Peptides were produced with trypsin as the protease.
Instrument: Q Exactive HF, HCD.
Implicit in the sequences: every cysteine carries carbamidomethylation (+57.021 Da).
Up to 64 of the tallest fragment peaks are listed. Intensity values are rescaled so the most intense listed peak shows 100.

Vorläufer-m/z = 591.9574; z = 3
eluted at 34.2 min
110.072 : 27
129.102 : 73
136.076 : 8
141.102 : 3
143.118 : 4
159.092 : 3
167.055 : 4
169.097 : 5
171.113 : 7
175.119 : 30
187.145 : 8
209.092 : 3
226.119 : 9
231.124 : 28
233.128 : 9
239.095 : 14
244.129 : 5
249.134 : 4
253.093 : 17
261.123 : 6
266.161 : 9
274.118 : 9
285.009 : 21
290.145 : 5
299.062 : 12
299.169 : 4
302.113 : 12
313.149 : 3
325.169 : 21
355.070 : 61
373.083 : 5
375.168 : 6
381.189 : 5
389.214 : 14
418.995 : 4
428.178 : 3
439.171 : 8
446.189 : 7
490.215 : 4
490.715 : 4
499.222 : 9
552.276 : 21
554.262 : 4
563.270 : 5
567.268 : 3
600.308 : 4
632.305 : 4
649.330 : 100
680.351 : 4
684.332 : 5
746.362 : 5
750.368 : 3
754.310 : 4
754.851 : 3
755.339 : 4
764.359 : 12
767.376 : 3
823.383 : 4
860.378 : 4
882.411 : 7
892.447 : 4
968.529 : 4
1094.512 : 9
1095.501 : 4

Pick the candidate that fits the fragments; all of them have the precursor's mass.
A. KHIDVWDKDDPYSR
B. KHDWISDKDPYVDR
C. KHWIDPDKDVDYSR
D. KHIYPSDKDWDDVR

B

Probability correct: 0.99
Identified fragments:
175.119 → y1
290.145 → y2
389.214 → y3
552.276 → y4
649.330 → y5
325.169 → y5 2+
764.359 → y6
892.447 → y7
1094.512 → y9
754.851 → y12 2+
823.383 → y13 2+
266.161 → b2
381.189 → b3
567.268 → b4
680.351 → b5
767.376 → b6
882.411 → b7
563.270 → b9 2+
632.305 → y5-NH3
249.134 → b2-NH3
554.262 → b9-H2O 2+
233.128 → int(PY-CO)
244.129 → int(DK)
253.093 → int(HD)
261.123 → int(PY)
274.118 → int(DW-CO)
302.113 → int(DW)
439.171 → int(HDW)
446.189 → int(SDKD)
110.072 → imm H
136.076 → imm Y
159.092 → imm W